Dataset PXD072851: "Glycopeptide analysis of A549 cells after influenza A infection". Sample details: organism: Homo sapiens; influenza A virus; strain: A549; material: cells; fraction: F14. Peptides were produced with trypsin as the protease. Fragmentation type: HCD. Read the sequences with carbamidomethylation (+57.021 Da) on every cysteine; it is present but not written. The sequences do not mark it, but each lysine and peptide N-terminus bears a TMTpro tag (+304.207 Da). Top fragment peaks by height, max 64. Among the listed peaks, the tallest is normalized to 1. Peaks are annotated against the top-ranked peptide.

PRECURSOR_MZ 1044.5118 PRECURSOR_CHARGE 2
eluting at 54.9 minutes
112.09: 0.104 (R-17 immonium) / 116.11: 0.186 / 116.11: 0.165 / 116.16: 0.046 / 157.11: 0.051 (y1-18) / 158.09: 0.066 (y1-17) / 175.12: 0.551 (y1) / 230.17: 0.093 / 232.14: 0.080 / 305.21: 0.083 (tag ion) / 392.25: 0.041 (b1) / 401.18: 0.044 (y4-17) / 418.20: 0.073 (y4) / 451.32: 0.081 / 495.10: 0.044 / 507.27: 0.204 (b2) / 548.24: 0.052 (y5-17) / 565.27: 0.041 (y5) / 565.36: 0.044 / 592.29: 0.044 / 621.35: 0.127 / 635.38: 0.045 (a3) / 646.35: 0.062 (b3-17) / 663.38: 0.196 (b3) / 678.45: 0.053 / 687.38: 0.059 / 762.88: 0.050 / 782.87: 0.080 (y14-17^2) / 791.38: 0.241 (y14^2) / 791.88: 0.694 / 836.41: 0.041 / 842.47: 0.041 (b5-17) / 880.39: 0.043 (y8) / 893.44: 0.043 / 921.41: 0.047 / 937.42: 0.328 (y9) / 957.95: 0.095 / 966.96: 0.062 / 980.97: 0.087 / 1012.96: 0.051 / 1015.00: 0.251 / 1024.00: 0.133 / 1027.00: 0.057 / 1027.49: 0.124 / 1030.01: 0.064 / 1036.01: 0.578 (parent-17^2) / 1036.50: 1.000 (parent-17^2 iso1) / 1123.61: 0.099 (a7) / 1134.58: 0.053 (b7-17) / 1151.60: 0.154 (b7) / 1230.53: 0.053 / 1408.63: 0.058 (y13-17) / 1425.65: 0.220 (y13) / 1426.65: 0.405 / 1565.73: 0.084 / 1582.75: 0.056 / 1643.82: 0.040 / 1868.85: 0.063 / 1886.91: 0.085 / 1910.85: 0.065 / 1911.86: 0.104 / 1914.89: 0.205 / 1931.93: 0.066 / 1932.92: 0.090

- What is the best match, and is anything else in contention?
  SDRPVYEGPSMFGGER
Match confidence: firm

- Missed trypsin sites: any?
  No.